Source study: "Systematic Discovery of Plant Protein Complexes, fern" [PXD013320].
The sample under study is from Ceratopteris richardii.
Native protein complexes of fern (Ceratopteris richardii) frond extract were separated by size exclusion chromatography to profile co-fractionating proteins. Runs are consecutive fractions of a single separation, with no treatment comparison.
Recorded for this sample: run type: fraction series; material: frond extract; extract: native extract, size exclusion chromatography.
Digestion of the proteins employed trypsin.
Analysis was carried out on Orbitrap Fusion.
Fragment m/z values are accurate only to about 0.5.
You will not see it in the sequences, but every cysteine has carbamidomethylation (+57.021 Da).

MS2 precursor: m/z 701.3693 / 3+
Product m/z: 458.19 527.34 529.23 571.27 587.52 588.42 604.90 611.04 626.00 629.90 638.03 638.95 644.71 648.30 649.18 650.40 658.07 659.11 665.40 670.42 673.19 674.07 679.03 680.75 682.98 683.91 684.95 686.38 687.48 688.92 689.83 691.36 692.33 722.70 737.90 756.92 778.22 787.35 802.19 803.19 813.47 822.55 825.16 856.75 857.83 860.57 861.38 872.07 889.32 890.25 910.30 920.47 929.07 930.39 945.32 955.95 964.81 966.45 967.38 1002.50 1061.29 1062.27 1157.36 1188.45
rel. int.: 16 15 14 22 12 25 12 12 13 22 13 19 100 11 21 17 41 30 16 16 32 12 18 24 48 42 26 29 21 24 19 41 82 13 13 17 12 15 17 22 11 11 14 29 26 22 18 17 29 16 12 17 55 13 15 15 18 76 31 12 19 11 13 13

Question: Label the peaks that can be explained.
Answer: 458.19 -> y4+; 529.23 -> y5+ +A; 966.45 -> y17++; 644.71 -> y17+++; 673.19 -> b12++; 787.35 -> b14++ +VE; 929.07 -> b17++ +AVI; 964.81 -> b18++ +A

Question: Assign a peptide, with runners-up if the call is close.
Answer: VAPTYHLYSPSEVEAVIAR
ID confidence: very strong
Alternative assignments: none in contention

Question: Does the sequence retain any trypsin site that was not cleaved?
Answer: No missed sites.

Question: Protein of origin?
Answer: Proteasome subunit alpha type (KP509_23G083800, A0A8T2S4W2), residues 218 to 236.